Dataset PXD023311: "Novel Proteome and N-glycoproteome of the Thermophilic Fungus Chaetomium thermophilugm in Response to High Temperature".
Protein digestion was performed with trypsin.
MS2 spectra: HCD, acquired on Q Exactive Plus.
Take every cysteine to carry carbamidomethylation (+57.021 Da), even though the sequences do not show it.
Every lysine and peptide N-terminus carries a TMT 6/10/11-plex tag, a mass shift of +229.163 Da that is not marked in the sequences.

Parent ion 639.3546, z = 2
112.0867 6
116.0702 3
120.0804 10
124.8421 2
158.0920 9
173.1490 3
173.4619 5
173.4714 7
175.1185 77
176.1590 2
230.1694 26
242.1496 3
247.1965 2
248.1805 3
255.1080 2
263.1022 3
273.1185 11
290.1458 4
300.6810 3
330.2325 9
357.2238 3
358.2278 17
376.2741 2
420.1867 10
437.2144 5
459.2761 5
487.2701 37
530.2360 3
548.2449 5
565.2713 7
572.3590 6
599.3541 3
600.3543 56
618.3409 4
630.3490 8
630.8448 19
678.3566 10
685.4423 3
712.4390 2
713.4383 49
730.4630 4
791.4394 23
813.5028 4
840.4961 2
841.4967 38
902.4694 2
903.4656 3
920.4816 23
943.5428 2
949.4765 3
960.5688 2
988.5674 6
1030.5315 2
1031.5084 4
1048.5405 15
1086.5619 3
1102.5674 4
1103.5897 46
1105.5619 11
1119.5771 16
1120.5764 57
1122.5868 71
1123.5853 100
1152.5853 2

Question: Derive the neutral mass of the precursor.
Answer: 1276.695 Da. Working: subtract the proton mass 1.00728 from the m/z, then multiply by 2.

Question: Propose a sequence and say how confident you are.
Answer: QELIQFDR (confident, 99%)

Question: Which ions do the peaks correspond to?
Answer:
175.1185	y1
290.1458	y2
437.2144	y3
565.2713	y4
678.3566	y5
791.4394	y6
920.4816	y7
358.2278	b1
487.2701	b2
600.3543	b3
713.4383	b4
841.4967	b5
988.5674	b6
1103.5897	b7
158.0920	y1-NH3
273.1185	y2-NH3
420.1867	y3-NH3
548.2449	y4-NH3
902.4694	y7-H2O
1086.5619	b7-NH3
330.2325	a1
459.2761	a2
572.3590	a3
685.4423	a4
813.5028	a5
960.5688	a6
630.3490	precursor-H2O++
630.8448	precursor-NH3++
242.1496	internal-IQ
263.1022	internal-FD
112.0867	R-NH3 immonium
120.0804	F immonium
230.1694	intact tag
903.4656	y7-H2O M+1